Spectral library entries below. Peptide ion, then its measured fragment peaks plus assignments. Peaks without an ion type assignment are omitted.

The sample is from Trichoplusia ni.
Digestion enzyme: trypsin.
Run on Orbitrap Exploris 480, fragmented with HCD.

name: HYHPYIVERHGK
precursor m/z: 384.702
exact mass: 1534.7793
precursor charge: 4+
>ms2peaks
Peak: 838.490, Intensity: 0.12 = y7;
Peak: 725.407, Intensity: 0.37 = y6;
Peak: 708.380, Intensity: 0.07 = y6-NH3;
Peak: 707.396, Intensity: 0.04 = y6-H2O;
Peak: 626.340, Intensity: 0.12 = y5;
Peak: 549.808, Intensity: 0.07 = y9(2+);
Peak: 501.280, Intensity: 0.26 = y8(2+);
Peak: 497.291, Intensity: 0.05 = y4;
Peak: 492.274, Intensity: 0.07 = y8-H2O(2+);
Peak: 480.231, Intensity: 0.06 = int ERHG;
Peak: 438.188, Intensity: 0.18 = b3;
Peak: 420.177, Intensity: 1.00 = b3-H2O;
Peak: 419.747, Intensity: 0.16 = y7(2+);
Peak: 374.208, Intensity: 0.04 = int PYI;
Peak: 366.873, Intensity: 0.24 = y9(3+);
Peak: 349.656, Intensity: 0.06 = b5(2+);
Peak: 341.193, Intensity: 0.06 = y3;
Peak: 301.129, Intensity: 0.40 = b2;
Peak: 273.135, Intensity: 0.12 = a2;
Peak: 268.125, Intensity: 0.03 = b4(2+);
Peak: 219.597, Intensity: 0.16 = b3(2+);
Peak: 204.134, Intensity: 0.07 = y2;
Peak: 147.113, Intensity: 0.27 = y1;
Peak: 136.076, Intensity: 0.41 = imm Y;
Peak: 130.086, Intensity: 0.18 = y1-NH3;
Peak: 129.102, Intensity: 0.40 = y1-H2O
Assignment confidence: confident, 99%

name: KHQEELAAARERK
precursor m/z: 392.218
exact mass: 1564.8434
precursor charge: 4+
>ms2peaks
Peak: 784.444, Intensity: 0.04 = y7-NH3;
Peak: 713.405, Intensity: 0.05 = y6-NH3;
Peak: 652.305, Intensity: 0.05 = b5;
Peak: 650.853, Intensity: 0.05 = y11(2+);
Peak: 642.365, Intensity: 0.04 = y5-NH3;
Peak: 635.280, Intensity: 0.12 = b5-NH3;
Peak: 587.327, Intensity: 0.05 = y10(2+) M+1;
Peak: 586.823, Intensity: 0.04 = y10(2+);
Peak: 522.302, Intensity: 0.23 = y9(2+);
Peak: 513.293, Intensity: 0.16 = y9-H2O(2+);
Peak: 506.237, Intensity: 0.08 = b4-NH3;
Peak: 457.780, Intensity: 0.54 = y8(2+);
Peak: 414.244, Intensity: 0.04 = y3-H2O;
Peak: 401.237, Intensity: 1.00 = y7(2+);
Peak: 387.960, Intensity: 0.04 = precursor-NH3(4+);
Peak: 377.194, Intensity: 0.15 = b3-NH3;
Peak: 365.719, Intensity: 0.33 = y6(2+);
Peak: 360.196, Intensity: 0.07 = y12(4+);
Peak: 357.205, Intensity: 0.07 = y6-NH3(2+);
Peak: 326.657, Intensity: 0.06 = b5(2+);
Peak: 318.144, Intensity: 0.05 = b5-NH3(2+);
Peak: 317.649, Intensity: 0.03 = b5-H2O(2+);
Peak: 266.161, Intensity: 0.09 = b2;
Peak: 253.621, Intensity: 0.07 = b4-NH3(2+);
Peak: 249.134, Intensity: 0.29 = b2-NH3;
Peak: 147.113, Intensity: 0.05 = y1;
Peak: 143.081, Intensity: 0.04 = int AA;
Peak: 133.584, Intensity: 0.04 = b2(2+);
Peak: 130.086, Intensity: 0.06 = y1-NH3;
Peak: 129.102, Intensity: 0.20 = y1-H2O
Assignment confidence: confident, 99%

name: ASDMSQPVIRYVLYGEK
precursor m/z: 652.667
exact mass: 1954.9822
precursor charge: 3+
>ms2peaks
Peak: 1336.756, Intensity: 0.58 = y11;
Peak: 1319.737, Intensity: 0.13 = y11-NH3;
Peak: 1140.651, Intensity: 0.15 = y9;
Peak: 1027.564, Intensity: 0.11 = y8;
Peak: 942.983, Intensity: 0.25 = y16(2+);
Peak: 899.964, Intensity: 0.57 = y15(2+) M+1;
Peak: 899.469, Intensity: 0.40 = y15(2+);
Peak: 890.956, Intensity: 0.12 = y15-NH3(2+);
Peak: 842.449, Intensity: 0.54 = y14(2+) M+1;
Peak: 841.952, Intensity: 0.40 = y14(2+);
Peak: 776.429, Intensity: 0.86 = y13(2+);
Peak: 767.925, Intensity: 0.13 = y13-NH3(2+);
Peak: 732.918, Intensity: 0.21 = y12(2+);
Peak: 724.410, Intensity: 0.22 = y12-NH3(2+);
Peak: 723.910, Intensity: 0.10 = y12-H2O(2+);
Peak: 668.886, Intensity: 1.00 = y11(2+);
Peak: 660.875, Intensity: 0.11 = y11-NH3(2+) M+1;
Peak: 660.370, Intensity: 0.09 = y11-NH3(2+);
Peak: 609.324, Intensity: 0.14 = y5;
Peak: 496.240, Intensity: 0.44 = y4;
Peak: 334.106, Intensity: 0.12 = int SDM;
Peak: 333.176, Intensity: 0.39 = y3;
Peak: 316.096, Intensity: 0.09 = int SDM-H2O;
Peak: 276.156, Intensity: 0.16 = y2;
Peak: 274.103, Intensity: 0.66 = b3;
Peak: 258.145, Intensity: 0.13 = y2-H2O;
Peak: 256.093, Intensity: 0.51 = b3-H2O;
Peak: 247.075, Intensity: 0.15 = int DM;
Peak: 219.080, Intensity: 0.30 = int MS;
Peak: 216.098, Intensity: 0.18 = int SQ;
Peak: 203.066, Intensity: 0.16 = int SD;
Peak: 197.128, Intensity: 0.09 = int PV;
Peak: 175.072, Intensity: 0.10 = int SD-CO;
Peak: 159.076, Intensity: 0.57 = b2;
Peak: 147.113, Intensity: 0.52 = y1;
Peak: 141.066, Intensity: 0.31 = b2-H2O;
Peak: 136.076, Intensity: 0.79 = imm Y;
Peak: 131.082, Intensity: 0.66 = a2;
Peak: 130.086, Intensity: 0.23 = y1-NH3;
Peak: 129.102, Intensity: 0.64 = y1-H2O
Assignment confidence: confident, 99%